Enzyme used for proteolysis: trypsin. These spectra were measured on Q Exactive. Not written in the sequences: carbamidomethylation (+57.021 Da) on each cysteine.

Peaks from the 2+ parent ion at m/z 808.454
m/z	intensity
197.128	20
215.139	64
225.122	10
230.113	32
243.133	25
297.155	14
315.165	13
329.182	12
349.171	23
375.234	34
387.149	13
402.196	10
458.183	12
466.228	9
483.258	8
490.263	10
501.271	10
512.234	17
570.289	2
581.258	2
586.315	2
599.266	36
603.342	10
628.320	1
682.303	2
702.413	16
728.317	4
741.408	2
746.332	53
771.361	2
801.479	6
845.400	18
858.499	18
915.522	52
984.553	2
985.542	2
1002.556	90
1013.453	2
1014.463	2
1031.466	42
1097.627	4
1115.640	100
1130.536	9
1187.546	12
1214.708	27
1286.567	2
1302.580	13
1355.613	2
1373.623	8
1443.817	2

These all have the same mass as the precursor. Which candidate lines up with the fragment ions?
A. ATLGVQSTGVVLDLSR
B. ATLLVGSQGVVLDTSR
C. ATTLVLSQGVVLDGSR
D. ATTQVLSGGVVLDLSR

D
Matching b and y ions: 7 for A, 1 for B, 1 for C and 13 for D.

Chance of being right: 99%
Fragment matches: 230.113 [int. TQ]; 315.165 [int. LSGG]; 329.182 [int. TQV]; 375.234 [y3]; 402.196 [b4]; 483.258 [b5-H2O]; 490.263 [y4]; 501.271 [b5]; 586.315 [y5-NH3]; 603.342 [y5]; 702.413 [y6]; 801.479 [y7]; 858.499 [y8]; 915.522 [y9]; 984.553 [y10-H2O]; 985.542 [y10-NH3]; 1002.556 [y10]; 1097.627 [y11-H2O]; 1115.640 [y11]; 1214.708 [y12]; 1443.817 [y14]